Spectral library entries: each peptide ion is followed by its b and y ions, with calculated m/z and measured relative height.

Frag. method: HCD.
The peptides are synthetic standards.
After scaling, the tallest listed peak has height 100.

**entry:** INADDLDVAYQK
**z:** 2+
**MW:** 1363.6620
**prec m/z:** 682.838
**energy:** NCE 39
m/z	Relative	assignment
147.113	100	y1
275.171	45	y2
927.442	39	b9
438.235	27	y3
951.478	21	y8
1090.505	15	b10
642.309	10	b6
1218.564	7	b11
228.134	3	b2
$$$$

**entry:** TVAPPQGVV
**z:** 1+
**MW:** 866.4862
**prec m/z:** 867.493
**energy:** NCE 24
m/z	Relative	assignment
596.340	100	y6
667.377	27	y7
750.414	14	b8
594.325	4	b6
499.287	3	y5
651.346	3	b7
369.213	1	b4
466.266	1	b5
272.160	1	b3
766.446	1	y8
402.235	1	y4
201.123	1	b2
$$$$

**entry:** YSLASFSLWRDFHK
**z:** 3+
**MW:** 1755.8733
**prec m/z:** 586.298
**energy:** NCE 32
m/z	Relative	assignment
797.412	100	y13^2
697.354	99	y11^2
661.836	71	y10^2
753.896	67	y12^2
251.103	48	b2
147.113	38	y1
431.240	27	y3
544.785	23	y8^2
888.448	18	y6
1088.564	16	y8
284.172	14	y2
618.320	14	y9^2
702.368	13	y5
1001.532	12	y7
435.224	9	b4
$$$$

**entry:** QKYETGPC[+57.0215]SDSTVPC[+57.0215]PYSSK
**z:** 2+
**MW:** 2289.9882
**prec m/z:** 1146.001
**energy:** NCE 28
m/z	Relative	assignment
838.376	100	y7
581.293	24	y5
1453.626	15	b13
1125.525	14	y10
321.177	8	y3
1641.688	4	y15
549.267	4	b4
1584.667	4	y14
420.224	4	b3
937.445	4	y8
1017.925	3	y18^2
1166.478	3	b10
707.336	3	b6
$$$$

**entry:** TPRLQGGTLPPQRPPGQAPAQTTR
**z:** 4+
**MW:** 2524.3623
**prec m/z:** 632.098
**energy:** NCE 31
m/z	Relative	assignment
801.429	100	y15^2
534.622	84	y15^3
752.903	48	y14^2
811.442	21	b8
924.526	18	b9
502.271	8	y14^3
673.363	6	y6
406.225	5	b8^2
710.394	4	b7
337.185	4	y6^2
462.767	3	b9^2
704.376	3	y13^2
465.244	3	y9^2
596.352	2	b5
744.400	2	y7
674.373	2	b20^3
576.310	2	y5
1123.585	2	y11
857.971	1	y16^2
175.119	1	y1
355.701	1	b7^2
929.480	1	y9
640.347	1	y12^2
505.273	1	y4
908.495	1	y17^2
372.704	1	y7^2
562.296	1	y11^2
653.373	1	b6
355.209	1	b3
511.293	1	b10^2
927.011	1	b18^2
891.492	1	b17^2
199.108	1	b2
468.293	1	b4
327.190	1	b6^2
377.214	1	y3
776.428	1	y22^3
298.679	1	b5^2
$$$$

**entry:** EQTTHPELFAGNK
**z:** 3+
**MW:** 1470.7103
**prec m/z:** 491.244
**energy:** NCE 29
m/z	Relative	assignment
607.812	100	y11^2
875.462	81	y8
389.214	62	y4
536.283	48	y5
506.764	47	y9^2
438.235	36	y8^2
318.177	26	y3
557.288	23	y10^2
649.367	19	y6
268.645	12	y5^2
147.113	10	y1
778.409	9	y7
261.156	8	y2
258.108	5	b2
1012.521	3	y9
195.111	3	y4^2
597.263	2	b5
671.841	1	y12^2
325.187	1	y6^2
$$$$

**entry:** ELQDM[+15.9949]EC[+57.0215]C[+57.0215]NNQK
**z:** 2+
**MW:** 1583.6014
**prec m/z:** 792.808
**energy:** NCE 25
m/z	Relative	assignment
671.745	100	y10^2
1214.423	68	y9
823.319	67	y6
952.361	50	y7
663.288	39	y5
1099.396	28	y8
503.257	28	y4
389.214	25	y3
147.113	19	y1
607.715	19	y9^2
371.193	18	b3
275.171	17	y2
728.287	14	y11^2
762.297	11	b6
486.219	10	b4
633.255	8	b5
550.202	8	y8^2
1342.482	8	y10
922.328	7	b7
1196.402	7	b9
1082.359	7	b8
243.134	7	b2
1310.445	3	b10
$$$$